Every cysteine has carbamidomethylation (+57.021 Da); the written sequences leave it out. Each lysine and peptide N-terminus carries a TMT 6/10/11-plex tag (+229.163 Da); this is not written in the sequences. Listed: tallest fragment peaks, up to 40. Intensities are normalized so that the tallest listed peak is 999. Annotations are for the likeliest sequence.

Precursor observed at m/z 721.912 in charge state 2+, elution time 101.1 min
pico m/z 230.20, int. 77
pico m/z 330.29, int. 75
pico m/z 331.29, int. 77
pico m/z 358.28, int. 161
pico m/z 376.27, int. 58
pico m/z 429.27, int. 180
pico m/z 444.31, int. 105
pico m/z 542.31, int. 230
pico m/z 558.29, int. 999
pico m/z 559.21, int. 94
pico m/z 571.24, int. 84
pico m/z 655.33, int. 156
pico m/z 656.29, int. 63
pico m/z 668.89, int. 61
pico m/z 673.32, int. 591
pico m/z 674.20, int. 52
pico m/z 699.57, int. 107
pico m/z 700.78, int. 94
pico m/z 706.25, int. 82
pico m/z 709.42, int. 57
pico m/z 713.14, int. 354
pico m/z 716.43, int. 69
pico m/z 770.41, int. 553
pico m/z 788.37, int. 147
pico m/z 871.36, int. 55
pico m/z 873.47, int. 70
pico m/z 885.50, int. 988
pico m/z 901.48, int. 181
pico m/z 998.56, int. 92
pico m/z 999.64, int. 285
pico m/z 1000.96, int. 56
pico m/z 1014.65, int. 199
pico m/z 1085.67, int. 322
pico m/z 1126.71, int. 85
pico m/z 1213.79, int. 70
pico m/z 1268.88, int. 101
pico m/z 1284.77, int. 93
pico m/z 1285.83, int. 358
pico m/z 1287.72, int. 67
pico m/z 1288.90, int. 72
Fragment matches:
- y5, 558.29
- y6, 673.32
- y7, 788.37
- y8, 901.48
- y9, 1014.65
- y10, 1085.67
- b1, 358.28
- b2, 429.27
- b3, 542.31
- b5, 770.41
- b6, 885.50
- b7, 998.56
- b8, 1126.71
- b10, 1268.88
- a1, 330.29
- b4 or y6-H2O, 655.33
- parent-H2O²⁺, 713.14
- y5 iso1, 559.21
- y6 iso1, 674.20
Candidate: QALLDDLQAAR
Confidence: confident, 99%
PTMs: only the fixed ones
Molecular formula: C59[13C]4H108N17[15N]O20
Bond coverage: 9 of 10
Species: Paratrimastix pyriformis
Order taken from the database: none

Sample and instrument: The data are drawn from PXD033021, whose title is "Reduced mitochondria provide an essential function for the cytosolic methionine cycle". Organism(s): Paratrimastix pyriformis. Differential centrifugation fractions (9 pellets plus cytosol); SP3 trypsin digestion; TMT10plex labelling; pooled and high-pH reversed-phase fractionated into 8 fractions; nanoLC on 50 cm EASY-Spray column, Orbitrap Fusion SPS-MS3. The peptides result from digestion with trypsin. Spectra from Orbitrap Fusion, fragmentation method CID. Fragment m/z values are accurate only to about 0.5.